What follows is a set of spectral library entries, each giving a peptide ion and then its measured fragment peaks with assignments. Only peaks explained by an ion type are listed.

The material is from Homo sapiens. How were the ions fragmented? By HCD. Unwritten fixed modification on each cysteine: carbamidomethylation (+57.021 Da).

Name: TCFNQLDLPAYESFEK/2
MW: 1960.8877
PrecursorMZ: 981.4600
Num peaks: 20
120.081 39 immonium F
136.076 11 immonium Y
147.113 9 y1
234.092 8 a2
243.110 8 int NQ
262.087 46 b2
390.179 8 int FNQ
397.208 10 int DLPA
409.155 9 b3
510.255 26 y4
523.199 21 b4
639.303 18 y5
651.255 9 b5
764.337 8 b6
802.365 9 y6
970.456 100 y8
1083.531 20 y9
1198.573 50 y10
1311.661 36 y11
1439.693 8 y12
Estimated confidence: 0.99

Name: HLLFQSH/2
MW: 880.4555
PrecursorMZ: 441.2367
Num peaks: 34
110.072 100 immonium H
120.082 7 immonium F
138.067 6 y1-H2O
156.078 55 y1
198.088 4 int QS-H2O
199.181 2 int LL-CO
216.099 3 int QS
223.156 52 a2
225.099 20 y2-H2O
227.177 4 int LL
233.166 2 int LF-CO
243.110 30 y2
251.151 54 b2
261.161 3 int LF
276.135 7 int FQ
346.225 25 b3-H2O
353.159 6 y3-H2O
354.142 10 y3-NH3
364.237 6 b3
371.170 4 y3
389.221 4 int LFQ
432.233 1 precursor-H2O++
476.253 1 int LFQS
483.310 1 a4
500.231 2 y4-H2O
511.305 6 b4
518.238 11 y4
613.311 4 y5-H2O
614.301 1 y5-NH3
631.324 14 y5
639.363 3 b5
708.386 2 b6-H2O
726.394 3 b6
744.398 8 y6
Estimated confidence: 0.99